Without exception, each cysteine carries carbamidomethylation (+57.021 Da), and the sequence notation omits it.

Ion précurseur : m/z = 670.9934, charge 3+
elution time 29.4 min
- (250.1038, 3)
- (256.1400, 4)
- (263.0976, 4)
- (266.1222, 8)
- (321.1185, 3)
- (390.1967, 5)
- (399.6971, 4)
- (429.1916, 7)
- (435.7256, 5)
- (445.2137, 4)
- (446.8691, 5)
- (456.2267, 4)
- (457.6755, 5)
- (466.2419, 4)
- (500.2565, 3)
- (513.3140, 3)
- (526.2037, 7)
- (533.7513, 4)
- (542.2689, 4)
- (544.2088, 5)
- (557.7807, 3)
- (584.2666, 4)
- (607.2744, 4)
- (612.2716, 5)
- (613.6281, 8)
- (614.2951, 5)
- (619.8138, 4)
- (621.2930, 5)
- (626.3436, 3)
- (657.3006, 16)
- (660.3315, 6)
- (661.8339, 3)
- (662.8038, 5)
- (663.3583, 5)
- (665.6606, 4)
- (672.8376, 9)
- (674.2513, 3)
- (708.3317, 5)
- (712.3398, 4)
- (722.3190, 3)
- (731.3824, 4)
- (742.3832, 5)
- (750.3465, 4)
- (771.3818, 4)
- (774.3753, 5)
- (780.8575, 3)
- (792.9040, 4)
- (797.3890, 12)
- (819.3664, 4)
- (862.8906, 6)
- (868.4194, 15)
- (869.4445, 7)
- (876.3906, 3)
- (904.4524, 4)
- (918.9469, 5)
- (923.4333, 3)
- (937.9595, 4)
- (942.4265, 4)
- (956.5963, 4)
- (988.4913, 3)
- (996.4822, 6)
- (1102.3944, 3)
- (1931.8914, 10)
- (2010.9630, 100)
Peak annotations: {"797.39": "y7", "868.42": "y8 +A", "996.48": "y9 +Q", "542.27": "y10 2+ +S", "621.29": "y12 2+ +GT", "266.12": "b2 +HQ", "429.19": "b3 +Y", "544.21": "b4 +D", "657.30": "b5 +I", "819.37": "b15 2+", "876.39": "b16 2+ +N", "390.20": "y7-H2O 2+", "533.75": "y10-NH3 2+", "584.27": "y11-NH3 2+", "526.20": "b4-H2O", "2010.96": "prec"}
Peptide candidates:
#1 HQYDIIGTSQAGDHNNIK - almost certain, 99%
Modified residues: none
Bond coverage: 11 of 17
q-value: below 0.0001
Residues the ladder does not order: H1-Q2, G7-T8, G12-N15, I17-K18

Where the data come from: Organism: Flavobacterium johnsoniae. Sample details: medium: CYE medium. Digestion protease: trypsin. Spectra were acquired on timsTOF Pro.